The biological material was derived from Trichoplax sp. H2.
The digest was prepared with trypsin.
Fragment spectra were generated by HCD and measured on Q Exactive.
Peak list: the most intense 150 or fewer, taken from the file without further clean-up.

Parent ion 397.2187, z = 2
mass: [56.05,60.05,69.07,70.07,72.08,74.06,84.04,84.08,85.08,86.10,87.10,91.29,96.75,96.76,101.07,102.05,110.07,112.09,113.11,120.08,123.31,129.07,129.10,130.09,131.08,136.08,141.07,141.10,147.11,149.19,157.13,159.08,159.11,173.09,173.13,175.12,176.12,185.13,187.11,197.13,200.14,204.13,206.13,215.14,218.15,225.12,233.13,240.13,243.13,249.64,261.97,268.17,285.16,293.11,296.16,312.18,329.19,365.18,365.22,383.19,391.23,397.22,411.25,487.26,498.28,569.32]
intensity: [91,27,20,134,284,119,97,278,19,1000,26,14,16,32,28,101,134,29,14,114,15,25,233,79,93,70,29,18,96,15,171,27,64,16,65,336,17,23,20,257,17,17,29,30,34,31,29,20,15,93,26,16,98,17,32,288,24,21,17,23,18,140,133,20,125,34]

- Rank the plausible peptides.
  #1 [-17.0265]-QLASVHR [0.98]

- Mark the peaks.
  86.10 imm(L/I)
175.12 y1
312.18 y2
72.08 imm(V)
197.13 a2
157.13 internal-LA-CO
397.22 precursor++
110.07 imm(H)
411.25 y3
498.28 y4
285.16 y5++
84.04 a1
249.64 y4++
131.08 internal-AS-CO
159.11 internal-SV-CO
569.32 y5
296.16 b3
225.12 b2
141.07 internal-AS-H2O
112.09 imm(R-NH3)
101.07 imm(Q)
159.08 internal-AS
60.05 imm(S)
87.10 imm(L/I) 13C
185.13 internal-LA
383.19 b4
365.18 b4-H2O
187.11 internal-SV
176.12 y1 13C
268.17 a3